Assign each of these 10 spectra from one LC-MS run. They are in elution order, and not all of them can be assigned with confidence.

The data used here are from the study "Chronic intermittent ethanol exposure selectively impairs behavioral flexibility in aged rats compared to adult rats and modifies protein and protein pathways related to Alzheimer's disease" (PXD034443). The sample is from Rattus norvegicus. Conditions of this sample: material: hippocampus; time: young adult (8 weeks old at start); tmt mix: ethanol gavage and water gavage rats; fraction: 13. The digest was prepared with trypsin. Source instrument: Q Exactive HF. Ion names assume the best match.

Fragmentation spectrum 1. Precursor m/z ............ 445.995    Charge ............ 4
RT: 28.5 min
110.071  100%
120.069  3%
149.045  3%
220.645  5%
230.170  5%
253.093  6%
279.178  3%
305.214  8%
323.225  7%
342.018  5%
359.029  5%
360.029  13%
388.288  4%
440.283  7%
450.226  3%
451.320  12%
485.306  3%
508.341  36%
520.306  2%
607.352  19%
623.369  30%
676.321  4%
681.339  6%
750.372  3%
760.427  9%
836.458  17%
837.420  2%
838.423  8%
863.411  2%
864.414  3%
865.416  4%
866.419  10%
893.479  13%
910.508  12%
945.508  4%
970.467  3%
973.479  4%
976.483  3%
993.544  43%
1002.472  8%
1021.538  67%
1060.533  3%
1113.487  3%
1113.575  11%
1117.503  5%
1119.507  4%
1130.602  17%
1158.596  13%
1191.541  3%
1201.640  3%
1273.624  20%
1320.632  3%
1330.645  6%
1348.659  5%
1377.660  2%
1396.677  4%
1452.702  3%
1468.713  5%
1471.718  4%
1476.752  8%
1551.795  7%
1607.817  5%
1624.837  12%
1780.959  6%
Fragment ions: y1 +K(tmtpro) = 451.320, y2 +G = 508.341, y3 +D = 623.369, y4 +H = 760.427, y6 +GQ = 945.508, y7 +D = 1060.533, b4 = 836.458, b5 +G = 893.479, b6 +Q = 1021.538, b7 +H = 1158.596, b8 +D = 1273.624, b9 +G = 1330.645, b2-NH3 = 607.352, a1 = 440.283, a6 = 993.544, a7 = 1130.602, precursor = 1780.959, HD internal = 253.093, H immonium = 110.071, cleaved tag = 305.214
Sequence: (tmtpro)-YRPDGQHDGK(tmtpro) [99%]
Protein match: Contactin-1 (Cntn1, Q63198)

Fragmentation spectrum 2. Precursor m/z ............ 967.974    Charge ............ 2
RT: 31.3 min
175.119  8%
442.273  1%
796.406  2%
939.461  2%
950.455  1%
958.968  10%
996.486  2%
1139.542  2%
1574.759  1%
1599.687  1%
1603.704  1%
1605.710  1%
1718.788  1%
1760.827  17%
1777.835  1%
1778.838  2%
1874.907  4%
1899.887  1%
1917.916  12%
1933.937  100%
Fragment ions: y1 +R = 175.119, y7 = 796.406, y9 +AE = 996.486, b1 +(tmtpro)-H = 442.273, b5 = 939.461, b7 +AE = 1139.542, b11 = 1574.759, b13 +AD = 1760.827, precursor-H2O(2+) = 958.968
Sequence: (tmtpro)-HQAFEAELHANADR with a sodium ion in place of a proton (+21.982 Da) (unlocalised) [40%]; or none of these [60%]

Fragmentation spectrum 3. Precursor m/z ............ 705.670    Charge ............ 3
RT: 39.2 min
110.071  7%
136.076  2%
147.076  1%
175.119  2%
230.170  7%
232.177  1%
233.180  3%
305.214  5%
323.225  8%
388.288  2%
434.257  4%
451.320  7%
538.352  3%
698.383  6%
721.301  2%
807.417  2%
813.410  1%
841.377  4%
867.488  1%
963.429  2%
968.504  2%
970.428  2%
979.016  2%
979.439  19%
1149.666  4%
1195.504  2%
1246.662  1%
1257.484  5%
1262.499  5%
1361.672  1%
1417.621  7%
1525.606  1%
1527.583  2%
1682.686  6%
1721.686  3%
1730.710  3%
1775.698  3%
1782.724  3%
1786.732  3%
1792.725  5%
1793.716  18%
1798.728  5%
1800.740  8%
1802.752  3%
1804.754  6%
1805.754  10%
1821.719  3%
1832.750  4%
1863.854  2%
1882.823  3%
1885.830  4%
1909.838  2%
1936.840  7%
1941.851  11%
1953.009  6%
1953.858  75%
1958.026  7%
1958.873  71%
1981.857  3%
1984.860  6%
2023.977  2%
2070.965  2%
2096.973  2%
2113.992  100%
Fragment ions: y1 +K(tmtpro) = 451.320, y2 +S = 538.352, y3 +C(cam) = 698.383, y4 +D = 813.410, y7 +AC(cam)E(na) = 1195.504, y12(2+) = 841.377, b1 +(tmtpro)-E = 434.257, b5 = 807.417, b10 = 1417.621, cleaved tag = 305.214
Sequence: (tmtpro)-ETTGNIAC(cam)EDC(cam)SK(tmtpro) plus a sodium ion in place of a proton (+21.982 Da), site not determined [40%]; or none of these [60%]

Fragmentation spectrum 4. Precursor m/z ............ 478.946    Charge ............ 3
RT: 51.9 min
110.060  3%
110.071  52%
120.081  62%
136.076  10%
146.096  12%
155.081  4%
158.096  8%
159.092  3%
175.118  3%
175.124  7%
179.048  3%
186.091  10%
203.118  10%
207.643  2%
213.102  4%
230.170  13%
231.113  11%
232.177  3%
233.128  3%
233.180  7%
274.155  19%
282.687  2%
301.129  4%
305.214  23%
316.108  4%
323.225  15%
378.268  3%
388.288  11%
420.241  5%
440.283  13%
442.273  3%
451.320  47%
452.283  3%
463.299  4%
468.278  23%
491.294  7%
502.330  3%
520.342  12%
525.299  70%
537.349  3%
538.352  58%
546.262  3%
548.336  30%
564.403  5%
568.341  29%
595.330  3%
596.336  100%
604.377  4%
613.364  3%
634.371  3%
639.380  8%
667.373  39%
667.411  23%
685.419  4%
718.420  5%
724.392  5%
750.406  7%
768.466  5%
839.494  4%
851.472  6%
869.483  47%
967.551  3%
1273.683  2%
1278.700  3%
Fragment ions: y1 +K(tmtpro) = 451.320, y2 +S = 538.352, y3 +F = 685.419, y5 +AT(-h2o) = 839.494, y7 +GA = 967.551, b1 +(tmtpro)-Y = 468.278, b2 +G = 525.299, b3 +A = 596.336, b4 +A = 667.373, b5 +T(-h2o) = 750.406, y2-H2O = 520.342, y3-H2O = 667.411, a1 = 440.283, a3 = 568.341, a4 = 639.380, AT(-h2o) internal = 155.081, T(-h2o)F-CO internal = 203.118, T(-h2o)F-H2O internal = 213.102, T(-h2o)F internal = 231.113, F immonium = 120.081, Y immonium = 136.076, cleaved tag = 305.214
Sequence: (tmtpro)-YGAAT(-h2o)FSK(tmtpro) [70%]; or (tmtpro)-YGAATFS(-h2o)K(tmtpro) [20%]

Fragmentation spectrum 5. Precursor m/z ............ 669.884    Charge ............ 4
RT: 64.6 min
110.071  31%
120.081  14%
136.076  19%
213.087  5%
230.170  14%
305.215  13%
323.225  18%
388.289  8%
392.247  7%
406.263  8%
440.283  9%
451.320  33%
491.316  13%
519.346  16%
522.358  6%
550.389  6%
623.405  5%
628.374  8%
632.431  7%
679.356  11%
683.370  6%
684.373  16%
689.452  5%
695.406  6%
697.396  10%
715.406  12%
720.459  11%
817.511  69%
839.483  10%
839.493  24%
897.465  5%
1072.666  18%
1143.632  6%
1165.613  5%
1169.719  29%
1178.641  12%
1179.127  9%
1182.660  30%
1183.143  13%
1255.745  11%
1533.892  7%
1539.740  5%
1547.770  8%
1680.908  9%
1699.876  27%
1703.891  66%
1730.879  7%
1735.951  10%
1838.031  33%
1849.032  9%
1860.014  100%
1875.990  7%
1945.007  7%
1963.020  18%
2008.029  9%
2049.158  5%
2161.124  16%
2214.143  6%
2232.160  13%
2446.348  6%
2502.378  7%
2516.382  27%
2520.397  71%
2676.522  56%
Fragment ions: y1 +K(tmtpro) = 451.320, y2 +A = 522.358, y3 +T = 623.405, y4 +P = 720.459, y5 +P = 817.511, y8 +FK(tmtpro)D(na) = 1533.892, y10 +SD = 1735.951, y11 +I = 1849.032, y13 +SL = 2049.158, b1 +(tmtpro)-S = 392.247, b2 +V = 491.316, b3 +H = 628.374, b4 +S = 715.406, b8 = 1143.632, b11 +FK(tmtpro)D(na) = 1860.014, b4-H2O = 697.396, precursor = 2676.522, DFK(tmtpro) internal = 695.406, H immonium = 110.071, F immonium = 120.081, cleaved tag = 305.215
Sequence: (tmtpro)-SVHSLISDFK(tmtpro)DPPTAK(tmtpro), carrying a sodium ion in place of a proton (+21.982 Da) at an undetermined site [90%]
Protein match: Syntaxin-binding protein 1 (Stxbp1, P61765)

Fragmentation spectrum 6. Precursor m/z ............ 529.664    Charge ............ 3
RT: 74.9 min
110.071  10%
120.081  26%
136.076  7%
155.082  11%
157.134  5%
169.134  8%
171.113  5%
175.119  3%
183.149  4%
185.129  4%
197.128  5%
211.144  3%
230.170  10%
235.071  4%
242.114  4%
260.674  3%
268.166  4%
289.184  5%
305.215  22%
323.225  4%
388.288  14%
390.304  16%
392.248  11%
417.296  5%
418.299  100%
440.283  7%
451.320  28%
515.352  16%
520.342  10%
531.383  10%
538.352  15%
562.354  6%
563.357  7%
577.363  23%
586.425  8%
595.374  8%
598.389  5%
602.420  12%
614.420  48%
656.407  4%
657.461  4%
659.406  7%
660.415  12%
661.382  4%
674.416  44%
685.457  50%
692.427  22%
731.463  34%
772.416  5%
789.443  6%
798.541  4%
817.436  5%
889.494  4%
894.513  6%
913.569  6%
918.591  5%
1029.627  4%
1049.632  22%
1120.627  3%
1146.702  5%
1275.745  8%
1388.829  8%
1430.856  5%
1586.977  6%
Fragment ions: no ion series assigned
Sequence: no reliable match

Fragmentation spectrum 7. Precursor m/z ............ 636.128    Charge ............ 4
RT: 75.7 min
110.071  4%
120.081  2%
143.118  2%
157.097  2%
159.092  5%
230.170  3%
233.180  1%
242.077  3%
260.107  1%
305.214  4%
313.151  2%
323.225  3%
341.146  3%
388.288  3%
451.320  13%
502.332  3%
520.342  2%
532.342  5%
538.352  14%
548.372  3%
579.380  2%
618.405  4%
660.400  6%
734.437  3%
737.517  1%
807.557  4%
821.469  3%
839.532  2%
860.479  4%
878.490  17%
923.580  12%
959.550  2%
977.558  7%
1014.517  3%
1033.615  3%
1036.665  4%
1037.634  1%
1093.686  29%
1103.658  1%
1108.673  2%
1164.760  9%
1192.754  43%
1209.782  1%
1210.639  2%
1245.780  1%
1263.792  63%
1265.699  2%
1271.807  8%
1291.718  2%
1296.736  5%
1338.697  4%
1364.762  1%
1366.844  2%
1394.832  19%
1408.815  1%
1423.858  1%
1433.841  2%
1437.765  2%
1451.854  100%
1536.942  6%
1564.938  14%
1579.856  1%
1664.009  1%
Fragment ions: y1 +K(tmtpro) = 451.320, y2 +S = 538.352, y4 +D(-h2o)V = 734.437, y5 +S = 821.469, y6 +G = 878.490, y7 +V = 977.558, b1 +(tmtpro)-K(tmtpro) = 737.517, b3 +AD = 923.580, b4 +I = 1036.665, b5 +G = 1093.686, b6 +V = 1192.754, b7 +A = 1263.792, b8 +M = 1394.832, b9 +G = 1451.854, b10 +I = 1564.938, b11 +V = 1664.009, y2-H2O = 520.342, y6-H2O = 860.479, y7-H2O = 959.550, b7-H2O = 1245.780, b9-H2O = 1433.841, a6 = 1164.760, a8 = 1366.844, a9 = 1423.858, a10 = 1536.942, GV internal = 157.097, GSD(-h2o) internal = 242.077, AMG internal = 260.107, VGSD(-h2o) internal = 341.146, cleaved tag = 305.214
Sequence: (tmtpro)-K(tmtpro)ADIGVAMGIVGSD(-h2o)VSK(tmtpro) [55%]; or (tmtpro)-K(tmtpro)ADIGVAMGIVGSDVS(-h2o)K(tmtpro) [20%]; or (tmtpro)-K(tmtpro)ADIGVAMGIVGS(-h2o)DVSK(tmtpro) [10%]
Protein match: Sodium/potassium-transporting ATPase subunit alpha-1 (Atp1a1, P06685)

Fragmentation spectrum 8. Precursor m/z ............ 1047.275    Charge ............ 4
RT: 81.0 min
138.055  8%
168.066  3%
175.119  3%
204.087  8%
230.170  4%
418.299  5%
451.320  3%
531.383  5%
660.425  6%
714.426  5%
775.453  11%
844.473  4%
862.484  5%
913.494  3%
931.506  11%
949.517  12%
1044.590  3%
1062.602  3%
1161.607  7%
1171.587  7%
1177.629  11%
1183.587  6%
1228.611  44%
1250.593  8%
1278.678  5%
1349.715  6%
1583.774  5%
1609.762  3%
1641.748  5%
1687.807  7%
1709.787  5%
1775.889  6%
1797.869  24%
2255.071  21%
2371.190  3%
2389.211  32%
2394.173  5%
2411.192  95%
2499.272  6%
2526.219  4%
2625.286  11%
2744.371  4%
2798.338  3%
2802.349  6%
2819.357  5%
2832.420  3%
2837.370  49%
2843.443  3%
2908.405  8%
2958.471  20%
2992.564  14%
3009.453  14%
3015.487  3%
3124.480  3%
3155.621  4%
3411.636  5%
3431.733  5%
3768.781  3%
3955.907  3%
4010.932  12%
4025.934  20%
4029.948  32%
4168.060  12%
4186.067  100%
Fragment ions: y1 +R = 175.119, y6 = 714.426, y10 = 1171.587, y11 +G = 1228.611, y16 = 1687.807, y20 = 2411.192, y21 +D = 2526.219, y22 +V = 2625.286, y24 +PD = 2837.370, y25 +A = 2908.405, y26 +T = 3009.453, y27 +D = 3124.480, y30 +SSL = 3411.636, y33 +LED = 3768.781, b1 +(tmtpro)-L = 418.299, b2 +L = 531.383, b3 +E = 660.425, b4 +D = 775.453, b5 +S = 862.484, b6 +S = 949.517, b7 +L = 1062.602, b8 +D = 1177.629, b9 +T = 1278.678, b10 +A = 1349.715, b14 = 1775.889, b18 = 2499.272, b21 +SSA = 2744.371, b22 +V = 2843.443, b23 +D = 2958.471, b24 +G = 3015.487, y20-NH3 = 2394.173, y24-H2O = 2819.357, b5-H2O = 844.473, b6-H2O = 931.506, b7-H2O = 1044.590, precursor = 4186.067
Sequence: (tmtpro)-LLEDSSLDTAPDVDPGK(tmtpro)DSSAVDGPC(cam)AEVLAQQR with a sodium ion in place of a proton (+21.982 Da); the site is not settled [90%]
Protein match: RAS protein activator like 1 (Rasal1, D3ZHY9)

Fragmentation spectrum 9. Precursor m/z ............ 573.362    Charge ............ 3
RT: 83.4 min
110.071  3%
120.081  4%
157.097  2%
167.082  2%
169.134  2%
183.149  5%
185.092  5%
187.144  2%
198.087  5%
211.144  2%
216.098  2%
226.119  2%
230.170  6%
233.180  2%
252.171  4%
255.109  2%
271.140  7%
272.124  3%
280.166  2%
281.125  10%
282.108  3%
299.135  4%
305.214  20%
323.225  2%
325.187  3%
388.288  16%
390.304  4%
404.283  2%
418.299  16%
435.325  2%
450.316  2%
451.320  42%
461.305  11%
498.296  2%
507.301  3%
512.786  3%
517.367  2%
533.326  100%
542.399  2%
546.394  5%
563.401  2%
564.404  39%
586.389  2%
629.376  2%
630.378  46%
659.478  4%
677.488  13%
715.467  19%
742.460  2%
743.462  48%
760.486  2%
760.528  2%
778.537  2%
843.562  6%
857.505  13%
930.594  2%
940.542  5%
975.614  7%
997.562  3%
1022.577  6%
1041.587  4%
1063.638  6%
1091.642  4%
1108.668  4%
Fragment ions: y1 +K(tmtpro) = 451.320, y2 +L = 564.404, y3 +L = 677.488, y4 +T = 778.537, y6 +NT(-h2o) = 975.614, b1 +(tmtpro)-L = 418.299, b2 +D = 533.326, b3 +P = 630.378, b4 +I = 743.462, b5 +N = 857.505, b6 +T(-h2o) = 940.542, b7 +T = 1041.587, y2-H2O = 546.394, y3-H2O = 659.478, y4-H2O = 760.528, y5-H2O = 843.562, a1 = 390.304, a4 = 715.467, T(-h2o)T-CO internal = 157.097, T(-h2o)T-H2O internal = 167.082, PI-CO internal = 183.149, T(-h2o)T internal = 185.092, NT(-h2o) internal = 198.087, PI internal = 211.144, NT(-h2o)T-H2O internal = 281.125, NT(-h2o)T internal = 299.135, PIN internal = 325.187, cleaved tag = 305.214
Sequence: (tmtpro)-LDPINT(-h2o)TLLK(tmtpro) [80%]; or (tmtpro)-LDPINTT(-h2o)LLK(tmtpro) [5%]

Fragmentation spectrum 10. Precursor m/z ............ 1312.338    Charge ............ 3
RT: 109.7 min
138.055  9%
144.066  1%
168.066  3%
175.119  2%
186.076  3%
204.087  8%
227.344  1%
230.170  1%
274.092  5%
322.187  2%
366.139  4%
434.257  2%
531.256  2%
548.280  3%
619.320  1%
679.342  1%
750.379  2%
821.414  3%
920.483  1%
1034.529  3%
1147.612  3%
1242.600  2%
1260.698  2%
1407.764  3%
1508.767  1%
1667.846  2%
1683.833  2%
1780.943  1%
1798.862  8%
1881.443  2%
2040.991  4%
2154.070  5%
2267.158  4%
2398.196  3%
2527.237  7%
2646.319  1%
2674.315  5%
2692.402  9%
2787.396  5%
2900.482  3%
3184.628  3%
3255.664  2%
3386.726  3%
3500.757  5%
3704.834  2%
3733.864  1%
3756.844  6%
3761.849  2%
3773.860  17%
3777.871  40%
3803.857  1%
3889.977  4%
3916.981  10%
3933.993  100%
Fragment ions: y1 +R = 175.119, y2 +F = 322.187, y4 +PE = 548.280, y5 +A = 619.320, y7 +TT = 821.414, y8 +V = 920.483, y9 +N = 1034.529, y10 +L = 1147.612, y11 +L = 1260.698, y12 +F = 1407.764, y14 +ME = 1667.846, y15 +L = 1780.943, y23 = 2692.402, y27 = 3184.628, y28 +A = 3255.664, y30 +NM = 3500.757, b1 +(tmtpro)-E = 434.257, b3 +NM = 679.342, b4 +A = 750.379, b8 = 1242.600, b12 = 1683.833, b13 +D = 1798.862, b15 +IE = 2040.991, b16 +I = 2154.070, b17 +L = 2267.158, b18 +M = 2398.196, b19 +E = 2527.237, b20 +F = 2674.315, b21 +L = 2787.396, b22 +L = 2900.482, b27 = 3386.726, y4-NH3 = 531.256, a20 = 2646.319, precursor = 3933.993
Sequence: (tmtpro)-ENMAYTVEGIRDDIEILMEFLLNVTTAPEFR as its M+1 isotope [99%]
Protein match: Cytochrome b-c1 complex subunit 2, mitochondrial (Uqcrc2, P32551)